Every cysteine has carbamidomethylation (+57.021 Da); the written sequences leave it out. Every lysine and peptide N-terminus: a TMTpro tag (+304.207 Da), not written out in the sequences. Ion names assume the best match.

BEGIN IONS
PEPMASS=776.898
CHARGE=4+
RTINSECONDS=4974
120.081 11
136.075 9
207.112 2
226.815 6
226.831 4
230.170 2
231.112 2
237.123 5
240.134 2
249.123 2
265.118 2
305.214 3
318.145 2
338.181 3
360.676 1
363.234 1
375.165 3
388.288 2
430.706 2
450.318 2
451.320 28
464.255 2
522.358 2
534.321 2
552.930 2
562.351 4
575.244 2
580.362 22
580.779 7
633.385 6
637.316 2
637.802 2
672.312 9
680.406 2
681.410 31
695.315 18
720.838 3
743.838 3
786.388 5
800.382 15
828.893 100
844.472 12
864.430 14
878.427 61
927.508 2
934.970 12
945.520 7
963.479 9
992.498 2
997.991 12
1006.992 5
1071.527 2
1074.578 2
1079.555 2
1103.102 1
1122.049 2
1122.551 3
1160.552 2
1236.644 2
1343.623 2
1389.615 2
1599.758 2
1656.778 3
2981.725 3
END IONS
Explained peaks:
120.081 imm. F
136.075 imm. Y
231.112 int(FT-H2O)
237.123 int(TY-CO)
249.123 int(FT)
265.118 int(TY)
305.214 intact tag
451.320 y1
464.255 y5-H2O++
562.351 y2-H2O
580.362 y2
580.779 b6++
637.802 b7++
681.410 y3
695.315 b8++
743.838 b9++
800.382 b10++
828.893 b11++
844.472 y4
878.427 b12++
927.508 y5-H2O
934.970 b13++
945.520 y5
963.479 b14++
997.991 b15-H2O++
1006.992 b15++
1071.527 b16-H2O++
1074.578 y6-H2O
1122.049 b17-H2O++
1122.551 b17-NH3++
1160.552 b6
1236.644 y8
1389.615 b8
1599.758 b10
1656.778 b11
Suggested sequence: YRYEEDNS[Formyl]PLGVIGSFTYTEK (very likely, 90%)
Modifications: formylation on S8
Elemental formula: C128[13C]14H212N28[15N]4O45
Theoretical neutral mass: 3103.5635 Da
Matched intensity: 81%
Bond coverage: 15 of 20

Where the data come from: Proteins were proteolysed with trypsin. Instrument used: Orbitrap Fusion Lumos.